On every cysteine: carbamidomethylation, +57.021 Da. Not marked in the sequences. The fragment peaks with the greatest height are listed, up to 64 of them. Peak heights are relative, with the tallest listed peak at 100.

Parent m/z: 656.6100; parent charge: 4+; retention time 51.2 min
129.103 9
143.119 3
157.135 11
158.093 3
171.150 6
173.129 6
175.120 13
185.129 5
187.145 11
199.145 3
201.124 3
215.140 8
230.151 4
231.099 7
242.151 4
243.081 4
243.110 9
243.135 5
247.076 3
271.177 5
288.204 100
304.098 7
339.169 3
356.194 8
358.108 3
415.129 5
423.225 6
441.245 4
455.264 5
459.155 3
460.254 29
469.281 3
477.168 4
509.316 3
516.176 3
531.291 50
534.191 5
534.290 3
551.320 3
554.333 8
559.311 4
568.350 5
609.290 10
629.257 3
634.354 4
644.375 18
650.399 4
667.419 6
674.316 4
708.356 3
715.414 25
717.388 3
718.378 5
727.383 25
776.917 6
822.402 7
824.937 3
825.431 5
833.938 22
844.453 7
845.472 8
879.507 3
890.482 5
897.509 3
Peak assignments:
157.135: int AI-CO
158.093: y1-NH3+
175.120: y1+
185.129: int AI
187.145: a2+
215.140: b2+
230.151: int TK
242.151: int IAG
243.135: int LE
271.177: y2-NH3+
288.204: y2+
423.225: int PPLD
460.254: y4+
531.291: y5+
559.311: b5+
609.290: int PPLDAD
634.354: b12++
644.375: y6+
715.414: y7+
717.388: b7+
718.378: b14-H2O++
727.383: b14++
776.917: b15++
824.937: b16-H2O++
825.431: b16-NH3++
833.938: b16++
844.453: y8+
845.472: b8+
890.482: b17++
First choice: TITKN[Deamidated]GTKPPLDADVNLEAIAGDLR - 90%
Modified residues: deamidation on N5 | Theoretical neutral mass: 2622.3865 Da | Error: +9.3 ppm | Matched intensity: 71% | From protein: Nuclear valosin-containing protein-like (NVL, O15381) | Protein positions: 760-784 | Species: Homo sapiens | Measured neutral mass: 2622.411 Da

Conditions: Species of origin: Homo sapiens. The protease used was trypsin. MS/MS fragmentation: HCD.